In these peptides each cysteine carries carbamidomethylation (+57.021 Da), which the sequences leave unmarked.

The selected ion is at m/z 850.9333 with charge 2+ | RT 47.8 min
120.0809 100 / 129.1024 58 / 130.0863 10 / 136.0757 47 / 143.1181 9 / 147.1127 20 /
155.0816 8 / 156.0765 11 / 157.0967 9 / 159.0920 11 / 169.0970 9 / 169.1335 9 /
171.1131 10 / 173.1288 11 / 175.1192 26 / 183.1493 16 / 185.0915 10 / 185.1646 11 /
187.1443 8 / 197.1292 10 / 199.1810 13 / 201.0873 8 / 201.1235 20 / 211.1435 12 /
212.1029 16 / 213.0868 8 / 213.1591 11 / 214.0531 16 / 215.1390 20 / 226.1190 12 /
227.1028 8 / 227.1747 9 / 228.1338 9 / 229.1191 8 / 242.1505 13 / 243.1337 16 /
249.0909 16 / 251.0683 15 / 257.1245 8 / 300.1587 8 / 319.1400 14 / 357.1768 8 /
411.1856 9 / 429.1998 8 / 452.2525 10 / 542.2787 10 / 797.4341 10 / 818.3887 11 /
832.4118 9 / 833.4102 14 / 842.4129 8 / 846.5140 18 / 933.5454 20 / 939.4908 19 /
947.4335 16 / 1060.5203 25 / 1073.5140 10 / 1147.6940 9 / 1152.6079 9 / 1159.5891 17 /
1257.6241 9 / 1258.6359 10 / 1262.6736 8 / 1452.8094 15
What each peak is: y1 +K (147.1127), y8 (818.3887), y9 +E (947.4335), y10 +I (1060.5203), y11 +V (1159.5891), b2 +EL (243.1337), b4 +AD (429.1998), b5 +L (542.2787), y1-H2O (129.1024), y1-NH3 (130.0863), b4-H2O (411.1856), a2 (215.1390), parent-NH3++ (842.4129)
Peptide: ELADLVIEAVEEEGGK
Probability: 90%
Chemical formula: C73H121N17O29 | Calculated mass: 1699.8516 Da | Intensity explained: 24% | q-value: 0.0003 | Precursor neutral mass: 1699.852 Da | Residues whose order the peaks leave open: E1-L2, A3-D4, A9-G15

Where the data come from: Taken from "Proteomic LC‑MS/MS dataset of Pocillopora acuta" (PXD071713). Biological source: Pocillopora acuta. The protease here was trypsin. The measurements used Q Exactive HF as the mass spectrometer and HCD for fragmentation.